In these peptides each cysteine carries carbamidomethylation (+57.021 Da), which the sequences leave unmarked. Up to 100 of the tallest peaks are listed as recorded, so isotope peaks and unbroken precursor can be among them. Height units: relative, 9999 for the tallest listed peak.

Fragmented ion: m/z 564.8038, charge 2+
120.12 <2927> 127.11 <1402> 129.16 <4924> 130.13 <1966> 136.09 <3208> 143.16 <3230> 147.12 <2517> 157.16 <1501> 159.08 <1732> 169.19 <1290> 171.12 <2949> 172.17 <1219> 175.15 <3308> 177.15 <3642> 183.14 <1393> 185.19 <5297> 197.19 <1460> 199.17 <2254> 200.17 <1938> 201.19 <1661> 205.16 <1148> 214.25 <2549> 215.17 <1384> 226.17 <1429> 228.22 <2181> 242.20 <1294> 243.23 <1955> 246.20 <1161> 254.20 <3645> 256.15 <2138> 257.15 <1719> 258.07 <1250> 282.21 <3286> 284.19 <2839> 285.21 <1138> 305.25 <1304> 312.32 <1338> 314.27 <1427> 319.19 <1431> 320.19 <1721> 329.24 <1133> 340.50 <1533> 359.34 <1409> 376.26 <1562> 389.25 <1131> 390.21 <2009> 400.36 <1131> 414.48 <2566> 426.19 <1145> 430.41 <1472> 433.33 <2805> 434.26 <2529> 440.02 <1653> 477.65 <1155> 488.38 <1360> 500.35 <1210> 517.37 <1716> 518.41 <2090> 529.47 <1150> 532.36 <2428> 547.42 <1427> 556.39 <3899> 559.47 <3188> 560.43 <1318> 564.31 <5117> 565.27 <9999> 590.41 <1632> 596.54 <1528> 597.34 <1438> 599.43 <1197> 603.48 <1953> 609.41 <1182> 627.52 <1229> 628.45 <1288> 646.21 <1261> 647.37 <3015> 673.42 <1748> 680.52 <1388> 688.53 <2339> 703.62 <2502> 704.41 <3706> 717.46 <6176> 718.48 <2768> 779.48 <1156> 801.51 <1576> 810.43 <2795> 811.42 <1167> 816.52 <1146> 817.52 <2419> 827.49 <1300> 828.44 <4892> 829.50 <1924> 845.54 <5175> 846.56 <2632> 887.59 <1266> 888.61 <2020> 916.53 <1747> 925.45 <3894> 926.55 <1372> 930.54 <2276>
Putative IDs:
* (ac)-AAVQNAVNTAK - 0.99
PTMs: acetylation on the N-terminus
Elemental formula: C47H81N15O17
Calculated mass: 1127.5935 Da
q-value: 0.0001
From protein: Receptor expression-enhancing protein (A0A913Y7M2)
Residues: 2-12
Organism: Exaiptasia diaphana
Precursor neutral mass: 1127.593 Da
Residues the ladder does not order: A1-A2, T9-A10
Ion assignments: 129.16 y1-H2O | 147.12 y1 | 157.16 a2 | 185.19 b2 | 256.15 a3 | 284.19 b3 | 319.19 y3 | 359.34 y7++ | 433.33 y4 | 532.36 y5 | 603.48 y6 | 717.46 y7 | 718.48 y7 isotope | 810.43 b8 | 811.42 b8 isotope | 827.49 y8-H2O | 845.54 y8 | 846.56 y8 isotope

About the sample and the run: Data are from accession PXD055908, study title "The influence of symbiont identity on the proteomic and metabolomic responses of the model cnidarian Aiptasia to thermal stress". Biological source: Exaiptasia diaphana. Sample conditions: material: host tissue fraction (symbionts removed). The digestion used trypsin. Instrument: Orbitrap Fusion Lumos (fragmentation by HCD). Expect fragment mass errors of up to 0.5 m/z.